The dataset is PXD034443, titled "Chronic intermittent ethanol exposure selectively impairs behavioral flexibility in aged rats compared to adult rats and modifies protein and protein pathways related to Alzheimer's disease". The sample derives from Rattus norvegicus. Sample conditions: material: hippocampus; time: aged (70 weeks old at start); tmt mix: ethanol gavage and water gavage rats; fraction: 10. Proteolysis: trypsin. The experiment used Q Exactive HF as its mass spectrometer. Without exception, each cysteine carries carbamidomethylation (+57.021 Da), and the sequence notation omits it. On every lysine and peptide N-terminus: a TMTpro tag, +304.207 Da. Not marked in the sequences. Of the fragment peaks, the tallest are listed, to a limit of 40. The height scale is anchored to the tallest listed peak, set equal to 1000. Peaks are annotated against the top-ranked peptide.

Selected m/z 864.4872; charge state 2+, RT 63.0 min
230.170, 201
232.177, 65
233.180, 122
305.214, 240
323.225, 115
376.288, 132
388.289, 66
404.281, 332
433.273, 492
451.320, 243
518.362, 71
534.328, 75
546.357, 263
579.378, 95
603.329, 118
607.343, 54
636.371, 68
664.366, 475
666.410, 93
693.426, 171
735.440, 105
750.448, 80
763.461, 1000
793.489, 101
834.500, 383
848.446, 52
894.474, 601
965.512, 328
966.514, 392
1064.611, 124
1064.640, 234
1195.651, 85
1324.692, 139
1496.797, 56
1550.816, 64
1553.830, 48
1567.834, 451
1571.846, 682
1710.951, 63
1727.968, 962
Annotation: y1 (451.320); y2 (579.378); y3 (666.410); y4 (763.461); y5 (834.500); y7 (1064.611); y8 (1195.651); y9 (1324.692); b1 (404.281); b3 (664.366); b5 (894.474); b6 (965.512); a1 (376.288); a3 (636.371); precursor (1727.968); whole tag (305.214); b6 isotope (966.514)
Call: VEMVMAPSQK (prob. 99%)
Formula: C63[13C]14H132N14[15N]4O21S2
Calculated mass: 1726.9607 Da
Mass error: -0.5 ppm
Matched intensity: 60%
Bonds covered: 8 of 9
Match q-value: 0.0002
Measured neutral mass: 1726.960 Da